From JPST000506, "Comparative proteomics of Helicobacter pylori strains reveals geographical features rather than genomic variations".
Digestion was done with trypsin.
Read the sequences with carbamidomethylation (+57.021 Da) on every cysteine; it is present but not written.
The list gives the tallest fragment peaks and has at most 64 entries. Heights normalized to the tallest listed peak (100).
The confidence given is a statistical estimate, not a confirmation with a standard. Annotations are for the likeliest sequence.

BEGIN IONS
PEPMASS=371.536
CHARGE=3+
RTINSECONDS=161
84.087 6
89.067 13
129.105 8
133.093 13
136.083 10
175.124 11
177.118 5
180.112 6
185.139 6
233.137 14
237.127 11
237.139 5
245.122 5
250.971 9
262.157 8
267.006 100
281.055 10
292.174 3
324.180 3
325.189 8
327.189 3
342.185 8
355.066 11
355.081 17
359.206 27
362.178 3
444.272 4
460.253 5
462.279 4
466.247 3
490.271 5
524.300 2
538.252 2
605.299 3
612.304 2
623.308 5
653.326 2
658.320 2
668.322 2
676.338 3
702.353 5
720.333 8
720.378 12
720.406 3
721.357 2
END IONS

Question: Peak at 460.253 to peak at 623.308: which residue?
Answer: The match is tyrosine (Y): gap 163.055, residue mass 163.063.

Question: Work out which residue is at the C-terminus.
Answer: Arginine, written R.

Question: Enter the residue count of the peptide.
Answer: Residue count: 9.

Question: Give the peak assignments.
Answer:
| m/z | ion |
|---|---|
| 359.206 | y3 |
| 460.253 | y4 |
| 623.308 | y5 |
| 720.378 | y6 |
| 490.271 | b4 |
| 653.326 | b5 |
| 245.122 | y2-NH3 |
| 605.299 | y5-H2O |
| 702.353 | y6-H2O |
| 237.127 | a2 |

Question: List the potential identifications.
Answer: TYKPYTPSR - 99%

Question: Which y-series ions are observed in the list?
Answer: y3, y4, y5 and y6.

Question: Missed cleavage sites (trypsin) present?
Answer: None.